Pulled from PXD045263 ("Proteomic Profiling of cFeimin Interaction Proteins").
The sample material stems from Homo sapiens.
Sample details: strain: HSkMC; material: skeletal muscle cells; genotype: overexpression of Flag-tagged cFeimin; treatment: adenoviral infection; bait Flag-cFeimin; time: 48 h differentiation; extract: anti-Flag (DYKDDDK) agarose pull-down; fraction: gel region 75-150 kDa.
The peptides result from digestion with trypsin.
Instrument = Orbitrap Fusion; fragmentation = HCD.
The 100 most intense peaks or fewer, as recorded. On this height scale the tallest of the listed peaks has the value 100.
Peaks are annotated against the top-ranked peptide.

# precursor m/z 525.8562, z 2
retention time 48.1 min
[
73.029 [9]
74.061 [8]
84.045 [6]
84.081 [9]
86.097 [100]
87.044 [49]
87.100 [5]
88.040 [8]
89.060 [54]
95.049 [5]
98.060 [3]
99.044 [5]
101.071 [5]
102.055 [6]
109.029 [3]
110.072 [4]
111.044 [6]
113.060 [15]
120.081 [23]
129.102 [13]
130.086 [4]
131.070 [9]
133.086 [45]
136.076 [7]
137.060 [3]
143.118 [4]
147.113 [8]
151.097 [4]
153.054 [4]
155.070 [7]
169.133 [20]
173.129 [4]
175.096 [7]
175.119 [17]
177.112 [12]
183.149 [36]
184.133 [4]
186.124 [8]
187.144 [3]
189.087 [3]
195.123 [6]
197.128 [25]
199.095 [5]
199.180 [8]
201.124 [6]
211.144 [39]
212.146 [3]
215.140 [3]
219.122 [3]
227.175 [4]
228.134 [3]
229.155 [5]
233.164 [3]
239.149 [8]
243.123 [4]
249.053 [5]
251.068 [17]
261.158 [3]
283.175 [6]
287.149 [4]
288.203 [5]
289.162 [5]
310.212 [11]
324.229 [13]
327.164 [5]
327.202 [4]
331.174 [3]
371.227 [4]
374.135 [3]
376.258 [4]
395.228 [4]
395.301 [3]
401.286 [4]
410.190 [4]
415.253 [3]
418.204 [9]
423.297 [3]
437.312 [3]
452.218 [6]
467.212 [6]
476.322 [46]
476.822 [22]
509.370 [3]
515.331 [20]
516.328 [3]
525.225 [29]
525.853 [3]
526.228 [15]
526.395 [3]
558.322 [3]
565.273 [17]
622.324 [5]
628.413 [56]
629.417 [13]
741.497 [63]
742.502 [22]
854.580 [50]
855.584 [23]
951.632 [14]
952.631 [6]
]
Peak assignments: 86.097 (imm. L/I), 87.100 (imm. L/I isotope), 169.133 (a2), 175.119 (y1), 197.128 (b2), 288.203 (y2), 310.212 (b3), 324.229 (int. PLI), 395.301 (a4), 401.286 (y3), 423.297 (b4), 437.312 (int. PLIL), 476.322 (y8 2+), 476.822 (y8 2+ isotope), 515.331 (y4), 525.853 (precursor 2+), 628.413 (y5), 629.417 (y5 isotope), 741.497 (y6), 742.502 (y6 isotope), 854.580 (y7), 855.584 (y7 isotope), 951.632 (y8), 952.631 (y8 isotope)
Proposed peptide: VPLILNLIR (99%)
Modified residues: none | Chemical formula: C50H91N13O11 | Mass error: +1.7 ppm | Protein: Mediator of RNA polymerase II transcription subunit 1 (MED1, Q15648) | Protein positions: 404-412 | Organism: Homo sapiens